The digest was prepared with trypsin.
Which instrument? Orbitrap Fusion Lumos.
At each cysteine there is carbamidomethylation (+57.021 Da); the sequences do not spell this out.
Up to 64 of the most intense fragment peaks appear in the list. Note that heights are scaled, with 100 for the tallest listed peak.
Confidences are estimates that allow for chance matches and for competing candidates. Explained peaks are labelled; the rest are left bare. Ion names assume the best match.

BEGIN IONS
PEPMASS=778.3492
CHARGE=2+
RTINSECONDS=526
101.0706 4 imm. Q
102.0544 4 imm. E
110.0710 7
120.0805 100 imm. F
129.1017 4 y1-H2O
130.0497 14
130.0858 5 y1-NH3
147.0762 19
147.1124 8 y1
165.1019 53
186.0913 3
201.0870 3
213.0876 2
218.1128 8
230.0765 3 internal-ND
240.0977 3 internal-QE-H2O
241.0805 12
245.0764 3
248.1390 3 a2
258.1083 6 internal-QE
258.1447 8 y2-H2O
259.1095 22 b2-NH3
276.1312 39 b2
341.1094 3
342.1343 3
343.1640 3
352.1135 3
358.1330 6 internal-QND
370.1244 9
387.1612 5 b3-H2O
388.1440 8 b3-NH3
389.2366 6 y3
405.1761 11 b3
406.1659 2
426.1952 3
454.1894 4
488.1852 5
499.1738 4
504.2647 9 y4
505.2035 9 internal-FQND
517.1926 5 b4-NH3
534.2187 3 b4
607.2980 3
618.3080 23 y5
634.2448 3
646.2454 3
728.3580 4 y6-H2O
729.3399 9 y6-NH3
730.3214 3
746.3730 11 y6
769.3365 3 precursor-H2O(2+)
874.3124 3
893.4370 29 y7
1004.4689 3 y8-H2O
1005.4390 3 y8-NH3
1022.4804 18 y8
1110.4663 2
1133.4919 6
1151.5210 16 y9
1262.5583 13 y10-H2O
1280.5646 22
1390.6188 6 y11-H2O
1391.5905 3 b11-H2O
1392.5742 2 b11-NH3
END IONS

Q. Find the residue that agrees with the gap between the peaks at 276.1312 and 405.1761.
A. Subtraction gives 129.0449, which matches the residue mass of glutamate (E) (129.0426).

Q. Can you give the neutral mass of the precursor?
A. Applying (m/z − 1.00728) × 2 yields 1554.684 Da.

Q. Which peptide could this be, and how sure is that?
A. FQEEEFQNDIEK
Chance of being right: 99%